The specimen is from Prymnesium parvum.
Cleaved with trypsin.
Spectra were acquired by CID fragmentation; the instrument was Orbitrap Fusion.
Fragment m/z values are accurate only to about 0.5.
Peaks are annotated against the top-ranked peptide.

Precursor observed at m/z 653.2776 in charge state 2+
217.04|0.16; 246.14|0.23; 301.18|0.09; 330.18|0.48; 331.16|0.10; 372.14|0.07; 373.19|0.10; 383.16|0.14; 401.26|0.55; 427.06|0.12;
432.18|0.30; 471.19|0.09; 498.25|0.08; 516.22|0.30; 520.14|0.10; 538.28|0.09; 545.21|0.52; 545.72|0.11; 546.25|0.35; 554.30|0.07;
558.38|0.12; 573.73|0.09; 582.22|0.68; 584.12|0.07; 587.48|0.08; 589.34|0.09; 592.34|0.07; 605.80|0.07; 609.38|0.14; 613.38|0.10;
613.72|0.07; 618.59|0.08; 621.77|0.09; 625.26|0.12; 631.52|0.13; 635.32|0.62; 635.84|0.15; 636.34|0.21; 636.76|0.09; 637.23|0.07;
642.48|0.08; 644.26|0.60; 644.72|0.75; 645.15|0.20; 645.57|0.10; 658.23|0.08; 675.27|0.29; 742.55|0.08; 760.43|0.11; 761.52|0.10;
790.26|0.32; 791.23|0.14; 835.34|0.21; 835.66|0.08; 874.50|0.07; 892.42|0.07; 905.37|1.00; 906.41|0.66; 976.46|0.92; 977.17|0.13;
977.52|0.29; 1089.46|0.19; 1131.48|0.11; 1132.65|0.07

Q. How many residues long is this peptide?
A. A total of 12 residues.

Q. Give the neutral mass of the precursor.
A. First m/z − 1.00728, then × 2: 1304.541 Da.

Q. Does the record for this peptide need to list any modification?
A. The answer is no.

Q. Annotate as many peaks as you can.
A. b2+ (217.04) | y2+ (246.14) | b3+ (330.18) | a4+ (373.19) | b4-H2O+ (383.16) | b4+ (401.26) | y4+ (432.18) | b5-H2O+ (498.25) | b5+ (516.22) | y10++ (545.21) | precursor-H2O++ (644.72) | y6-NH3+ (658.23) | y6+ (675.27) | b7+ (760.43) | y7+ (790.26) | y7+ isotope (791.23) | b8+ (874.50) | y8+ (905.37) | y8+ isotope (906.41) | y9+ (976.46) | y10+ (1089.46) | b11+ (1131.48) | b11+ isotope (1132.65)

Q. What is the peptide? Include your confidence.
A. TDLADDENGEAR
Probability correct: 99%
Close rivals: none

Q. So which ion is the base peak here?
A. Peak at m/z 905.37, assigned y8+: the last 8 residues (DDENGEAR), charge 1+.

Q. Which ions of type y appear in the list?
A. y2, y4, y6, y7, y8, y9 and y10.